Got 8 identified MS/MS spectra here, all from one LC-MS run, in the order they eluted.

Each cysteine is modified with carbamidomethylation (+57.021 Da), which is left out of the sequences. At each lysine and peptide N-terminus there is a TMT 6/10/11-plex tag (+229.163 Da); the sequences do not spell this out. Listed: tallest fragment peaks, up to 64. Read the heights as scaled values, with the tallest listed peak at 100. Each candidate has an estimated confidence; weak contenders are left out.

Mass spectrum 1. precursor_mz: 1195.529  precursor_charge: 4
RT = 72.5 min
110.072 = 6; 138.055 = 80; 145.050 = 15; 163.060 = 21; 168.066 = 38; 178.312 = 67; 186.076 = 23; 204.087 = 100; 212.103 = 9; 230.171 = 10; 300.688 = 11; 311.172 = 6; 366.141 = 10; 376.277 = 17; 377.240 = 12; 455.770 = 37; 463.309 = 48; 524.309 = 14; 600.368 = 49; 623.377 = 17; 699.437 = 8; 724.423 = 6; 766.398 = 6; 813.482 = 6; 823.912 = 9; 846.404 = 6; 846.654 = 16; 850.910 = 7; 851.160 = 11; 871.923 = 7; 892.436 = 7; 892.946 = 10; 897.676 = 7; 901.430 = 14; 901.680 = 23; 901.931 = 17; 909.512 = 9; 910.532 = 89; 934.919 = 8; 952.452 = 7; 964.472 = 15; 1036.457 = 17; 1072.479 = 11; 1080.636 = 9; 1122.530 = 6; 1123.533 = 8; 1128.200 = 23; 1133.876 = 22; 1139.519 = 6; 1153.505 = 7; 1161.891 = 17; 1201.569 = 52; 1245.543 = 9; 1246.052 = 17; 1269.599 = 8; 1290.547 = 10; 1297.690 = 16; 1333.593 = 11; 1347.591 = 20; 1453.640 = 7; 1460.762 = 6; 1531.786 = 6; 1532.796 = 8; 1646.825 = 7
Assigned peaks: 110.07 Imm-H; 138.06 ox HexNAc fragment; 168.07 ox HexNAc-2H2O; 186.08 ox HexNAc-H2O; 204.09 ox HexNAc; 212.10 PN internal; 230.17 whole tag; 300.69 y3++; 311.17 PNV internal; 366.14 ox HexHexNAc; 376.28 y1; 377.24 b1; 455.77 y6++; 463.31 y2; 524.31 b2; 600.37 y3; 623.38 b3; 699.44 y4; 724.42 b4; 766.40 y12++; 813.48 y5; 823.91 y13++; 892.44 y14++; 901.43 Y1++++; 901.68 Y1++++ iso1; 901.93 Y1++++ iso2; 909.51 b6; 910.53 y6; 934.92 b15++; 964.47 y16++; 1080.64 y8; 1122.53 y19++; 1133.88 Y0+++; 1201.57 Y1+++; 1245.54 b21++; 1246.05 y21++; 1297.69 y10; 1460.76 y11; 1531.79 y12; 1532.80 y12 iso1; 1646.83 y13
Proposed peptide: FFVTN(+1378.48)ASCCGVGSHDAYGCGLPNVHSK isolated at M+1
Estimated confidence: good
Alternative assignments: none found
Matched intensity: 73%
Bonds covered: 19 of 26

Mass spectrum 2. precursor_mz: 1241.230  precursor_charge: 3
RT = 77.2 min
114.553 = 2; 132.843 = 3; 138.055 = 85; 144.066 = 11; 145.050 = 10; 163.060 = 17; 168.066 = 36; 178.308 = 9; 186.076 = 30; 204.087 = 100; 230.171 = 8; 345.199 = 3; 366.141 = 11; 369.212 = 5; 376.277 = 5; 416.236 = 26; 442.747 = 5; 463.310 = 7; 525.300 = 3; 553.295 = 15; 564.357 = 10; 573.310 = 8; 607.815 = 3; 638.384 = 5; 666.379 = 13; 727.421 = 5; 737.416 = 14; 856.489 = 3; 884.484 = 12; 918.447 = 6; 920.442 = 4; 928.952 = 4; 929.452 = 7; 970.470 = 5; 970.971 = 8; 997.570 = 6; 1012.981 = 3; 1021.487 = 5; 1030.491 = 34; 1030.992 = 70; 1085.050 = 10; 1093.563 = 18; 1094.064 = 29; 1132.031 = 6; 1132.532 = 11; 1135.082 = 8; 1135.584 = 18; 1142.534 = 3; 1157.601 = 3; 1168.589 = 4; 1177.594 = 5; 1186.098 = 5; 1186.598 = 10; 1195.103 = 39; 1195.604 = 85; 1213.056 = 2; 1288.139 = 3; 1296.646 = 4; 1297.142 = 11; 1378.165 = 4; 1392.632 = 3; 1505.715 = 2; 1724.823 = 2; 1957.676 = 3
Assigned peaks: 138.06 ox HexNAc fragment; 144.07 ox HexNAc fragment; 168.07 ox HexNAc-2H2O; 186.08 ox HexNAc-H2O; 204.09 ox HexNAc; 230.17 whole tag; 366.14 ox HexHexNAc; 369.21 b5++; 376.28 y1; 416.24 b2; 442.75 b6++; 463.31 y2; 525.30 a3; 553.30 b3; 564.36 y3; 607.82 b9++; 638.38 a4; 666.38 b4; 727.42 y4; 737.42 b5; 856.49 a6; 884.48 b6; 997.57 b7; 1093.56 Y0++; 1094.06 Y0++ iso1; 1157.60 b8; 1195.10 Y1++; 1195.60 Y1++ iso1; 1296.65 Y2++
Proposed peptide: ADHIAFLCGMNYTSK carrying about 1534 Da of N-glycan of unsettled composition, taking the precursor as the M+2 isotope peak
Estimated confidence: good
Alternative assignments: none found

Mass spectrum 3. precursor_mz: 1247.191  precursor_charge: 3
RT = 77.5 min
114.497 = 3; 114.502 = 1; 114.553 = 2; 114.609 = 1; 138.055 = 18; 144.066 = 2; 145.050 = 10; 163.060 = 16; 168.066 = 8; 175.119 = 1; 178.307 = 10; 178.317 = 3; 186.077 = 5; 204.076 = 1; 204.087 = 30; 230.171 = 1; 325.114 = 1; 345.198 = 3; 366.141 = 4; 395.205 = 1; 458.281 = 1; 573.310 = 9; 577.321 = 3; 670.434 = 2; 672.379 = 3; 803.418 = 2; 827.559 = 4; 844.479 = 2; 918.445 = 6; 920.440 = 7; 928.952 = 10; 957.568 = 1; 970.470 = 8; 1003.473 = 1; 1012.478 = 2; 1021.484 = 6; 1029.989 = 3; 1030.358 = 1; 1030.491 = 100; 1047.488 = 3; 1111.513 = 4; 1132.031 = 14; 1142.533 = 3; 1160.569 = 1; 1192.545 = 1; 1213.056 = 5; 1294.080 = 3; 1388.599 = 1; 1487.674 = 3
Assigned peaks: 138.06 ox HexNAc fragment; 144.07 ox HexNAc fragment; 168.07 ox HexNAc-2H2O; 175.12 y1; 186.08 ox HexNAc-H2O; 204.09 ox HexNAc; 230.17 whole tag; 345.20 b1; 366.14 ox HexHexNAc; 395.21 y3; 458.28 b2; 573.31 b3; 672.38 b4; 803.42 b5; 918.45 b6; 928.95 Y0++; 1030.49 Y1++; 1047.49 b7; 1132.03 Y2++; 1160.57 b8; 1213.06 Y3++; 1294.08 Y4++
Proposed peptide: DIDVMDELNSTGYR with an N-glycan of about 1882 Da, composition not settled, taking the precursor as the M+1 isotope peak
Estimated confidence: good
Alternative assignments: none found

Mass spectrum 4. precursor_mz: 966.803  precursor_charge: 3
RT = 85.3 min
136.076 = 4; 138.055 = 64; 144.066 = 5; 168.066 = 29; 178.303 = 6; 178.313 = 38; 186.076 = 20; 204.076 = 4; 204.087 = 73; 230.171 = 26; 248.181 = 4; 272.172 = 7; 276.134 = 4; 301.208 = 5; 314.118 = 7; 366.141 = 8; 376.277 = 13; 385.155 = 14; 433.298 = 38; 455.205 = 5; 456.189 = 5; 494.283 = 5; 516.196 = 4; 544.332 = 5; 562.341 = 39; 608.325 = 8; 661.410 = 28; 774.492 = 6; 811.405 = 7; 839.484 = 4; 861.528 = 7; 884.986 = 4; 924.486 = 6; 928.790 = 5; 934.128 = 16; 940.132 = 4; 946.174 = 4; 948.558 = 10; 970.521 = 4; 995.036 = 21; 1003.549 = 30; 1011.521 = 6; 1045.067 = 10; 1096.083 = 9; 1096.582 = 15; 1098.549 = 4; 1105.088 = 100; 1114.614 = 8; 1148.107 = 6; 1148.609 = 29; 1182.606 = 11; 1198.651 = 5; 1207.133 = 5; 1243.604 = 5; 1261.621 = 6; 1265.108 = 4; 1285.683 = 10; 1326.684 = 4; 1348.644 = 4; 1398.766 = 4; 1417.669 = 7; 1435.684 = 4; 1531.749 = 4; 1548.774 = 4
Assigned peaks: 136.08 Imm-Y; 138.06 ox HexNAc fragment; 144.07 ox HexNAc fragment; 168.07 ox HexNAc-2H2O; 186.08 ox HexNAc-H2O; 204.09 ox HexNAc; 230.17 whole tag; 366.14 ox HexHexNAc; 376.28 y1; 433.30 y2; 494.28 b2; 544.33 y3-H2O; 562.34 y3; 608.33 b3; 661.41 y4; 774.49 y5; 861.53 y6; 948.56 y7; 1003.55 Y0++; 1105.09 Y1++; 1198.65 y9; 1285.68 y10; 1398.77 y11
Proposed peptide: TYN(+892.32)ISSYSSLVEGK
Estimated confidence: good
Alternative assignments: none found
Matched intensity: 63%
Bonds covered: 11 of 13

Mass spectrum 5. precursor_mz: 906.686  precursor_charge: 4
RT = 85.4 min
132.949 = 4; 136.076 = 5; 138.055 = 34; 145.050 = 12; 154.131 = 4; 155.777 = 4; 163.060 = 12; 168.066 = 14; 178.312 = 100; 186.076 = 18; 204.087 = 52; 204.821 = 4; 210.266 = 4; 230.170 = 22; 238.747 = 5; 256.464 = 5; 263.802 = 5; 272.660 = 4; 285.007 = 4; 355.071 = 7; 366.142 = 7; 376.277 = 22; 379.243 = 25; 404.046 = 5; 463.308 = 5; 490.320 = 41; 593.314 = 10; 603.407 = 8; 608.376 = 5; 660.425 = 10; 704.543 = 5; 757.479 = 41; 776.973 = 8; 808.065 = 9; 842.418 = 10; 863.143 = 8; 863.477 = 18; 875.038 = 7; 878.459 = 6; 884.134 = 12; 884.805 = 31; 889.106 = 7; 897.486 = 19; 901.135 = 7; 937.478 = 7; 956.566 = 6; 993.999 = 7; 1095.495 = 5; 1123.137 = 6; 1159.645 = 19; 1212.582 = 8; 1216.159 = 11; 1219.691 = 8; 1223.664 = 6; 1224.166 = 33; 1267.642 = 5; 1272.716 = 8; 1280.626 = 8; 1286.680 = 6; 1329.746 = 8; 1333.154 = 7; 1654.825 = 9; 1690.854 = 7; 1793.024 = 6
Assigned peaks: 138.06 ox HexNAc fragment; 168.07 ox HexNAc-2H2O; 186.08 ox HexNAc-H2O; 204.09 ox HexNAc; 230.17 whole tag; 366.14 ox HexHexNAc; 376.28 y1; 379.24 y5++; 490.32 y2; 603.41 y3; 660.43 y4; 757.48 y5; 884.13 Y2+++; 956.57 b7; 1224.17 Y1++
Proposed peptide: LLN(+1378.48)LSGEIGCSNPGINK isolated at M+1
Estimated confidence: good
Alternative assignments: none found
Matched intensity: 42%
Bonds covered: 6 of 16

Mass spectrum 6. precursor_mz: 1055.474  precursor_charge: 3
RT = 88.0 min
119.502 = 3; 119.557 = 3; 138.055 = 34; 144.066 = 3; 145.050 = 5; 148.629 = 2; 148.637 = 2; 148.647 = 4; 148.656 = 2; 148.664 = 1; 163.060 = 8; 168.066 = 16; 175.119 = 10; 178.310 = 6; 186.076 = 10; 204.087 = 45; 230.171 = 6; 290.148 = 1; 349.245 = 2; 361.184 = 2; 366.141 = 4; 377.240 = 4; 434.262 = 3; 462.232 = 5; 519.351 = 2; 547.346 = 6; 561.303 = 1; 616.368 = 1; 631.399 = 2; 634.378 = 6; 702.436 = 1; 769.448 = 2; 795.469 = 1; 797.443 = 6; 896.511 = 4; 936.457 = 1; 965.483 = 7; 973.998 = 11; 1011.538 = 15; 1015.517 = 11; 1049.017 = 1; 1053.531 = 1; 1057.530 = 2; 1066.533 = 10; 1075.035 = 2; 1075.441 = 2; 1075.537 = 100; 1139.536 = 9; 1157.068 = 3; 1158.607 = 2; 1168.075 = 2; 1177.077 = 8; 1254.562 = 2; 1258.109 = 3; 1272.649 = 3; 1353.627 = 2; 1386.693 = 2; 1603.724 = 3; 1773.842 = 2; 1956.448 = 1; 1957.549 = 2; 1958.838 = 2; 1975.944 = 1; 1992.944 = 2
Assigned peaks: 138.06 ox HexNAc fragment; 144.07 ox HexNAc fragment; 168.07 ox HexNAc-2H2O; 175.12 y1; 186.08 ox HexNAc-H2O; 204.09 ox HexNAc; 230.17 whole tag; 290.15 y2; 349.25 a1; 361.18 y3; 366.14 ox HexHexNAc; 377.24 b1; 434.26 b2; 462.23 y4; 519.35 a3; 547.35 b3; 561.30 y5; 616.37 b4-H2O; 634.38 b4; 769.45 a5; 797.44 b5; 896.51 b6; 936.46 y8; 974.00 Y0++; 1011.54 b7; 1075.54 Y1++; 1158.61 b8; 1177.08 Y2++; 1258.11 Y3++; 1272.65 b9; 1386.69 b10
Proposed peptide: FGLSYVDFNN(+1216.42)VTADR isolated at M+1
Estimated confidence: good
Alternative assignments: none found
Matched intensity: 75%
Bonds covered: 14 of 14

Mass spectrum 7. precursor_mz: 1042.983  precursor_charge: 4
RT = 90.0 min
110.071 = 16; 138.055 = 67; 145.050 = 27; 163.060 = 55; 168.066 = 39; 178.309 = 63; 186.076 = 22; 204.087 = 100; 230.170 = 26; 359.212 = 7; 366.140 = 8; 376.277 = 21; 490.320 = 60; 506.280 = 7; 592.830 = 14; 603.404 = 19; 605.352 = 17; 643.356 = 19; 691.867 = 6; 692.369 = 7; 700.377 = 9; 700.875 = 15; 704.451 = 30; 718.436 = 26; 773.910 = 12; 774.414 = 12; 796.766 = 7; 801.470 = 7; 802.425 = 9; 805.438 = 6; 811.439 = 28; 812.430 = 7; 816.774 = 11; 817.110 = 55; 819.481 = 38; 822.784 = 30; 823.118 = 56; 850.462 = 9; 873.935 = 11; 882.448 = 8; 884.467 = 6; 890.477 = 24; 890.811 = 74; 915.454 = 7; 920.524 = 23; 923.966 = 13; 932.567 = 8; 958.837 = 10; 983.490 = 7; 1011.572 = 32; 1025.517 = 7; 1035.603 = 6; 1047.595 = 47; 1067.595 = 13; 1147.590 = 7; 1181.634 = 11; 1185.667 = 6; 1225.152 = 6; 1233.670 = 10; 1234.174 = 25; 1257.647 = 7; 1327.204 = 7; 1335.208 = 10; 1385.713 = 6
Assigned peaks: 110.07 Imm-H; 138.06 ox HexNAc fragment; 168.07 ox HexNAc-2H2O; 186.08 ox HexNAc-H2O; 204.09 ox HexNAc; 230.17 whole tag; 359.21 b1; 366.14 ox HexHexNAc; 376.28 y1; 490.32 y2; 506.28 b2; 592.83 b8++; 603.40 y3; 605.35 b3; 643.36 b9++; 691.87 b10-NH3++; 692.37 b10-NH3++ iso1; 700.38 b10++; 704.45 y4; 718.44 b4; 773.91 b11++; 774.41 b11++ iso1; 801.47 b5-H2O; 819.48 b5; 822.78 Y0+++; 823.12 Y0+++ iso1; 890.48 Y1+++; 890.81 Y1+++ iso1; 920.52 y6; 923.97 b14-NH3++; 932.57 b6; 1047.60 b7; 1067.60 y7; 1181.63 y8; 1233.67 Y0++; 1234.17 Y0++ iso1; 1335.21 Y1++
Proposed peptide: EFVLTLDHTN(+1702.58)FTDTINK
Estimated confidence: good
Alternative assignments: none found
Matched intensity: 69%
Bonds covered: 15 of 16

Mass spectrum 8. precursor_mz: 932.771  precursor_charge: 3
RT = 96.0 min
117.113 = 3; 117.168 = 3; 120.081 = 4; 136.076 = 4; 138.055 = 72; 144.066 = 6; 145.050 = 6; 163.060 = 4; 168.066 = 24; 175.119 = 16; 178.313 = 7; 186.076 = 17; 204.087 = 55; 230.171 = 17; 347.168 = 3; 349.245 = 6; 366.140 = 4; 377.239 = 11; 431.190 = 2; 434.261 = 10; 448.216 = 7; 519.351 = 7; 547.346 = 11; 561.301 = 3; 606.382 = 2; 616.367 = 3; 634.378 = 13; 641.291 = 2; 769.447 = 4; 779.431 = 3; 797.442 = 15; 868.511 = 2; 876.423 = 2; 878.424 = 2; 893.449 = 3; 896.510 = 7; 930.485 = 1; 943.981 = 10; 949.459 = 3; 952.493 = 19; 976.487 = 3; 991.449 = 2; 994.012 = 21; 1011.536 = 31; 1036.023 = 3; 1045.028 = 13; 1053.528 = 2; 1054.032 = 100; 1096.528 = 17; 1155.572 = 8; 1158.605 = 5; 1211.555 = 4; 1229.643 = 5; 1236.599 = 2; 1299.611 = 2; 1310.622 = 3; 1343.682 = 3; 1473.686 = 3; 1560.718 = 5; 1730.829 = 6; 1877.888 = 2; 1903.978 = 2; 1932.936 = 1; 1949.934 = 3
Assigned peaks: 120.08 Imm-F; 136.08 Imm-Y; 138.06 ox HexNAc fragment; 144.07 ox HexNAc fragment; 168.07 ox HexNAc-2H2O; 175.12 y1; 186.08 ox HexNAc-H2O; 204.09 ox HexNAc; 230.17 whole tag; 347.17 y3; 349.25 a1; 366.14 ox HexHexNAc; 377.24 b1; 431.19 y4-NH3; 434.26 b2; 448.22 y4; 519.35 a3; 547.35 b3; 561.30 y5; 606.38 a4; 616.37 b4-H2O; 634.38 b4; 769.45 a5; 779.43 b5-H2O; 797.44 b5; 868.51 a6; 876.42 y8-NH3; 893.45 y8; 896.51 b6; 952.49 Y0++; 991.45 y9-NH3; 1011.54 b7; 1054.03 Y1++; 1155.57 Y2++; 1158.61 b8; 1229.64 b9; 1236.60 Y3++; 1343.68 b10; 1903.98 Y0
Proposed peptide: FGLSYVDFAN(+892.32)ITGDR
Estimated confidence: good
Alternative assignments: none found
Matched intensity: 80%
Bonds covered: 13 of 14

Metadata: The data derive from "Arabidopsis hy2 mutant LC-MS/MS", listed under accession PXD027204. Species of origin: Arabidopsis thaliana. Seedlings lysed in urea/SDS buffer, FASP digestion, TMT6 labelling, offline pre-fractionation on Ultimate 3000, nano-LC-MS/MS on Orbitrap Fusion Lumos with EASY-nLC; Proteome Discoverer 2.1 and Scaffold Q+. Experimental condition: strain: Col-4; material: seedlings; genotype: wild type; medium: half-strength Murashige and Skoog, 1% sucrose, agar; fraction: 5. The digestion used trypsin. MS instrument: Orbitrap Fusion Lumos | fragmentation: HCD.